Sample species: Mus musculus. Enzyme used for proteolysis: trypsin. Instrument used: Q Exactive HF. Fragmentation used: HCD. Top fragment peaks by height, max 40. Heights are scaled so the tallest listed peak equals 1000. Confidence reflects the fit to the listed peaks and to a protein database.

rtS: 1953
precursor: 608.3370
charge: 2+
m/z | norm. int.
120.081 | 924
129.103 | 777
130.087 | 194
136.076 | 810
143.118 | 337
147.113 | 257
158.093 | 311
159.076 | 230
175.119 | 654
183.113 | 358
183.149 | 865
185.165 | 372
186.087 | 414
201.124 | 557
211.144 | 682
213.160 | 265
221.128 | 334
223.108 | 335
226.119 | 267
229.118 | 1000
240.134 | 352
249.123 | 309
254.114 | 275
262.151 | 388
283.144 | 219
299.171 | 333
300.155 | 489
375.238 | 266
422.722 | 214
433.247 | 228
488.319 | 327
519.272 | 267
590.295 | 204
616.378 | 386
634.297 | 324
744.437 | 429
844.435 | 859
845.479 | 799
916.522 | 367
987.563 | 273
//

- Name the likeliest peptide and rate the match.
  {"LDAATQQLLSR": "almost certain"}

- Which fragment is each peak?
  229.118 is b2 | 845.479 is y7 | 175.119 is y1 | 201.124 is a2 | 300.155 is b3 | 744.437 is y6 | 262.151 is y2 | 616.378 is y5 | 916.522 is y8 | 488.319 is y4 | 158.093 is y1-NH3 | 987.563 is y9 | 375.238 is y3